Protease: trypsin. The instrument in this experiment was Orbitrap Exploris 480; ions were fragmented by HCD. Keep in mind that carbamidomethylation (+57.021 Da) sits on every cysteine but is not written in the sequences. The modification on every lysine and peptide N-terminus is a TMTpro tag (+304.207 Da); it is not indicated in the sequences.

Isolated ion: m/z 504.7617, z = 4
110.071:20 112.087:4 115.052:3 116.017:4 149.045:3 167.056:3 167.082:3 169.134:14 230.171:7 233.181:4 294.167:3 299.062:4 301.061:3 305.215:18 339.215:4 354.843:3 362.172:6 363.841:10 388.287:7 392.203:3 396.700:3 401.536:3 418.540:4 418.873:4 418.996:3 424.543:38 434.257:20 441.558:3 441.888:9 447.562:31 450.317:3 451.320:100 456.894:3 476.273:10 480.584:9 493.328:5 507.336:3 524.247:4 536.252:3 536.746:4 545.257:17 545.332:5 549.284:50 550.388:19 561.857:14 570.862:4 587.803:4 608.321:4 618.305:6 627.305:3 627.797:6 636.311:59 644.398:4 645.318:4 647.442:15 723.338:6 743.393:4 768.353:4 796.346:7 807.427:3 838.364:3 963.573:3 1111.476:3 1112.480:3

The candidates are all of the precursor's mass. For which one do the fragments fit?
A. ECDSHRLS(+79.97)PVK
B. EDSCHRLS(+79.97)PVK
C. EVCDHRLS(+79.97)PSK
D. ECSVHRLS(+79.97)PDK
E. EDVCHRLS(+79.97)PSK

Select B (EDSCHRLS(+79.97)PVK). Matched b and y ion counts: 8 for A, 10 for B, 3 for C, 2 for D and 4 for E.

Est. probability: 0.98
Annotation: 110.07: H immonium; 112.09: R-NH3 immonium; 294.17: internal-HR; 305.22: tag ion; 363.84: b6(3+); 401.54: b7(3+); 434.26: b1; 451.32: y1; 493.33: y6-H3PO4(2+); 536.25: b6-H2O(2+); 536.75: b6-NH3(2+); 545.26: b6(2+); 549.28: b2; 550.39: y2; 561.86: y7-H3PO4(2+); 608.32: a3; 618.31: b3-H2O; 636.31: b3; 647.44: y3; 768.35: a4; 796.35: b4